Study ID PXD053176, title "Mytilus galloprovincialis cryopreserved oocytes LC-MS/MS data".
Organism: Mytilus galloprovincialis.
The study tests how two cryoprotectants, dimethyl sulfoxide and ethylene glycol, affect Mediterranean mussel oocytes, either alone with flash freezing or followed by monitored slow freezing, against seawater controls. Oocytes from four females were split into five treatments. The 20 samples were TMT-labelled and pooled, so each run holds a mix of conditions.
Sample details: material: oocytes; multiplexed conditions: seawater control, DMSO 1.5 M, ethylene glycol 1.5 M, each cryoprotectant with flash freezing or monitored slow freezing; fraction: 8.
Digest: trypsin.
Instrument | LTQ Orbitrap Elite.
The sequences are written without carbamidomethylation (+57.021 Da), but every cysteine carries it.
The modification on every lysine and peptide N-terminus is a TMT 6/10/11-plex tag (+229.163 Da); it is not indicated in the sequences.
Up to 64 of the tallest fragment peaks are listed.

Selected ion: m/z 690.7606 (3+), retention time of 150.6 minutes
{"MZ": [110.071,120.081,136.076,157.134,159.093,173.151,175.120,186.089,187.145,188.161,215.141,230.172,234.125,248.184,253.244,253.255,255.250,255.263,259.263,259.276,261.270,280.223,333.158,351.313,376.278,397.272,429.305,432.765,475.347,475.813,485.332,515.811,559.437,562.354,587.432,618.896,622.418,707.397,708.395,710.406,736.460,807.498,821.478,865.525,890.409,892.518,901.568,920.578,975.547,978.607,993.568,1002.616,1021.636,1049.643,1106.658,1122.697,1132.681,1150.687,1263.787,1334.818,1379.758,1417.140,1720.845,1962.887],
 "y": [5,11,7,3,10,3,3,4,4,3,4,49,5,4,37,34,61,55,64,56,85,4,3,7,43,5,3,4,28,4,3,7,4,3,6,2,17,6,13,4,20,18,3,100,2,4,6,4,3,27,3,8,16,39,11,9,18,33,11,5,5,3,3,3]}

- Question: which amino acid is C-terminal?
  Lysine, symbol K.

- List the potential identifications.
  KYDLATLANFVK (0.99)

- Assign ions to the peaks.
  376.278 → y1
475.347 → y2
622.418 → y3
736.460 → y4
807.498 → y5
920.578 → y6
1021.636 → y7
587.432 → b1
865.525 → b3
978.607 → b4
1049.643 → b5
1150.687 → b6
1263.787 → b7
1334.818 → b8
1132.681 → b6-H2O
559.437 → a1
1122.697 → a6
333.158 → int ANF
120.081 → Imm-F
136.076 → Imm-Y
230.172 → cleaved tag

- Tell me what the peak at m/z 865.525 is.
  The identity of the m/z 865.525 peak is b3: the first 3 residues (KYD), charge 1+.

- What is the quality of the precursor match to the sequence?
  Expected m/z 690.7571; deviation +5.1 ppm.

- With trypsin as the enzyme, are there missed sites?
  1: after K1.